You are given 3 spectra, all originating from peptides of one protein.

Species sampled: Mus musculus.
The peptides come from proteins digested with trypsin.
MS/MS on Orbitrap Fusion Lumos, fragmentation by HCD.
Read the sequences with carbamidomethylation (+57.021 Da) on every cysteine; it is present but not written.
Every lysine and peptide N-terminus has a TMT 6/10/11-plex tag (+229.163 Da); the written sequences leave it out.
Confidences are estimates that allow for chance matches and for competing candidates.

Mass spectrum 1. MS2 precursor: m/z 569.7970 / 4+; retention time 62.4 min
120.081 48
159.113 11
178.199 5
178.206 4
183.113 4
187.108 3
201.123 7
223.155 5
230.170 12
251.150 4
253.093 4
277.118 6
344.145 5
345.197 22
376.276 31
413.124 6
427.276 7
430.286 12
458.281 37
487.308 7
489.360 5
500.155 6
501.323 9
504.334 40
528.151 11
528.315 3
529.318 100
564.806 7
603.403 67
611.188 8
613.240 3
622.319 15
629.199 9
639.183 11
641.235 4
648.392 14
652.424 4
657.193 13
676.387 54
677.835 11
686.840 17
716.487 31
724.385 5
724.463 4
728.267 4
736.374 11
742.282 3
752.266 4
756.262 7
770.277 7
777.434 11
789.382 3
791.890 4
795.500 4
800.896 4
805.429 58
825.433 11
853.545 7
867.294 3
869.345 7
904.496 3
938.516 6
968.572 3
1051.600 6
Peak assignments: 120.08 -> Imm-F | 223.16 -> int HI-CO | 230.17 -> whole tag | 251.15 -> int HI | 253.09 -> int DH | 277.12 -> int FE | 344.15 -> int VED | 345.20 -> b1+ | 376.28 -> y1+ | 413.12 -> int CDH | 427.28 -> y5++ | 430.29 -> a2+ | 458.28 -> b2+ | 487.31 -> y2-NH3+ | 501.32 -> a3+ | 504.33 -> y2+ | 528.15 -> int DCDH | 529.32 -> b3+ | 564.81 -> y7++ | 603.40 -> y3+ | 622.32 -> y8++ | 648.39 -> a4+ | 676.39 -> b4+ | 677.84 -> y9-H2O++ | 686.84 -> y9++ | 716.49 -> y4+ | 736.37 -> y10++ | 777.43 -> a5+ | 791.89 -> y11-H2O++ | 800.90 -> y11++ | 805.43 -> b5+ | 853.55 -> y5+ | 904.50 -> b6+ | 968.57 -> y6+
Candidates, best first:
  DIAFEVEDCDHIVQK [0.99]

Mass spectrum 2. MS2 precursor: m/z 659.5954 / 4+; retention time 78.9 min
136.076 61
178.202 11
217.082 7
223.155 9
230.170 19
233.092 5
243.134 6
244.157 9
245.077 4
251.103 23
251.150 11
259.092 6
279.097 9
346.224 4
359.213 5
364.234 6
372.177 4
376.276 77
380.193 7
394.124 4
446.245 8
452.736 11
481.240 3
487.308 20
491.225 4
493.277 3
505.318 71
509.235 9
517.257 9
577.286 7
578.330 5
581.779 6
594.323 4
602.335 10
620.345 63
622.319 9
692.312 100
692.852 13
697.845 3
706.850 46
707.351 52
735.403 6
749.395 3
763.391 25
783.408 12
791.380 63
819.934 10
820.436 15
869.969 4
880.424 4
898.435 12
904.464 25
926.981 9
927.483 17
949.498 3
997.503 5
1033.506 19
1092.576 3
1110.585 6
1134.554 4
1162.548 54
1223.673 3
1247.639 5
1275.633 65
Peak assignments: 136.08 -> Imm-Y | 217.08 -> int DE-CO | 223.16 -> int LH-CO | 230.17 -> whole tag | 243.13 -> int LE | 244.16 -> y2-H2O++ | 245.08 -> int DE | 251.10 -> int DY-CO | 251.15 -> int LH | 259.09 -> int EE | 279.10 -> int DY | 359.21 -> b1+ | 364.23 -> int LHI | 372.18 -> int LEE | 376.28 -> y1+ | 380.19 -> int ELH | 394.12 -> int DYD | 446.25 -> b2+ | 487.31 -> y2-H2O+ | 493.28 -> int ELHI | 505.32 -> y2+ | 509.24 -> int EELH | 577.29 -> b3+ | 602.34 -> y3-H2O+ | 620.35 -> y3+ | 692.31 -> b4+ | 697.85 -> b10-H2O++ | 706.85 -> b10++ | 707.35 -> b10++ M+1 | 763.39 -> b11++ | 783.41 -> y4+ | 791.38 -> b5+ | 819.93 -> b12++ | 820.44 -> b12++ M+1 | 880.42 -> y5-H2O+ | 898.44 -> y5+ | 904.46 -> b6+ | 926.98 -> b14++ | 927.48 -> b14++ M+1 | 997.50 -> y6+ | 1033.51 -> b7+ | 1092.58 -> y7-H2O+ | 1110.59 -> y7+ | 1134.55 -> a8+ | 1162.55 -> b8+ | 1223.67 -> y8+ | 1247.64 -> a9+ | 1275.63 -> b9+
Candidates, best first:
  ESMDVLEELHILVDYDEK [0.99]

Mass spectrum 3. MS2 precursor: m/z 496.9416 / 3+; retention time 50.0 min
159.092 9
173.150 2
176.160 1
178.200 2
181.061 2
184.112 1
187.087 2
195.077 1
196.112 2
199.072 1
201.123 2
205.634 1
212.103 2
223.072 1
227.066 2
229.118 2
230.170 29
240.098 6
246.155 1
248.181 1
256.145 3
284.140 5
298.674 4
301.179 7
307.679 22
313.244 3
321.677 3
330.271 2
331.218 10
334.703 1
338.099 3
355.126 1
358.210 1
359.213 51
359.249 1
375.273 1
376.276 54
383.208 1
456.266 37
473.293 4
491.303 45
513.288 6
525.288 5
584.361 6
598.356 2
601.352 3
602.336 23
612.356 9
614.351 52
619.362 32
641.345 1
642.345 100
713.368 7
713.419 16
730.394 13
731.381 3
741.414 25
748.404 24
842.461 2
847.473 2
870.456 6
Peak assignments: 159.09 -> Imm-W | 201.12 -> int VE-CO | 229.12 -> int VE | 230.17 -> whole tag | 246.16 -> y2++ | 256.15 -> int PW-CO | 284.14 -> int PW | 301.18 -> y3-H2O++ | 331.22 -> a1+ | 359.21 -> b1+ | 359.25 -> y1-NH3+ | 376.28 -> y1+ | 383.21 -> int PWV | 456.27 -> b2+ | 473.29 -> y2-H2O+ | 491.30 -> y2+ | 601.35 -> y3-H2O+ | 602.34 -> y3-NH3+ | 614.35 -> a3+ | 619.36 -> y3+ | 642.35 -> b3+ | 713.42 -> a4+ | 730.39 -> y4-H2O+ | 731.38 -> y4-NH3+ | 741.41 -> b4+ | 748.40 -> y4+ | 842.46 -> a5+ | 847.47 -> y5+ | 870.46 -> b5+
Candidates, best first:
  EPWVEQDK [0.99]

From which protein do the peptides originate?
4-hydroxyphenylpyruvate dioxygenase (Hpd, P49429).

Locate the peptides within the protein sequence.
DIAFEVEDCDHIVQK (95-109), EPWVEQDK (120-127), ESMDVLEELHILVDYDEK (312-329).

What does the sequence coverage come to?
They cover 10% of the protein, 41 of its 393 residues.